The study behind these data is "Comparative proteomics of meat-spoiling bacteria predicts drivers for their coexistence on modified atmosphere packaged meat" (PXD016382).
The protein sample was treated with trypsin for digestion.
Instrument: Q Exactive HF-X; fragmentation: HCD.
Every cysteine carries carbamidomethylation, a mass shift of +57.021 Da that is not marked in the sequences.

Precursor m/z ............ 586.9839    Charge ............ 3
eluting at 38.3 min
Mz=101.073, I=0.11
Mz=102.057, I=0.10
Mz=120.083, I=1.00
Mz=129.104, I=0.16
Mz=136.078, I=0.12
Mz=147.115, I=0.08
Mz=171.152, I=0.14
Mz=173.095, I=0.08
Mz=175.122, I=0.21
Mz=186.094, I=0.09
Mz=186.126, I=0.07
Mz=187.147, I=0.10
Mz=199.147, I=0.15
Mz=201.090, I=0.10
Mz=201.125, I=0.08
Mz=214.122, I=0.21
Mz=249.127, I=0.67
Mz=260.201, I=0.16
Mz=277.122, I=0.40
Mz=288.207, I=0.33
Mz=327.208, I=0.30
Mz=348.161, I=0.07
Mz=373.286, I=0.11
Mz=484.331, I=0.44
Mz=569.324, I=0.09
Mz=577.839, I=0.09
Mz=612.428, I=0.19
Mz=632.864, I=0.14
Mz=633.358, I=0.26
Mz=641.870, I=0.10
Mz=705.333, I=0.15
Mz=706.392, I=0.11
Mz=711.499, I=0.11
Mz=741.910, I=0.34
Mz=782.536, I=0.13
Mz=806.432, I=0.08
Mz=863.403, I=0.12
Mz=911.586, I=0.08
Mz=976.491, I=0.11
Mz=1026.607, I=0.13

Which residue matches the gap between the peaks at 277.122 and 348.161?
The gap comes to 71.039. The residue that fits is alanine (A), residue mass 71.037.

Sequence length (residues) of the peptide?
Residues: 15.

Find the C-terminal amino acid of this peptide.
Arginine, i.e. R.

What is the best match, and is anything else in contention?
FEAEQQDEAVKPLVR (near certain, 99%)

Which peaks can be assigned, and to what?
101.073 = immonium Q, 102.057 = immonium E, 120.083 = immonium F, 173.095 = EA-CO internal, 175.122 = y1, 201.090 = EA internal, 249.127 = a2, 277.122 = b2, 348.161 = b3, 484.331 = y4, 569.324 = y10-NH3++, 577.839 = y10++, 612.428 = y5, 632.864 = y11-H2O++, 633.358 = y11-NH3++, 641.870 = y11++, 706.392 = y12++, 711.499 = y6, 741.910 = y13++, 782.536 = y7, 806.432 = y14++, 911.586 = y8, 1026.607 = y9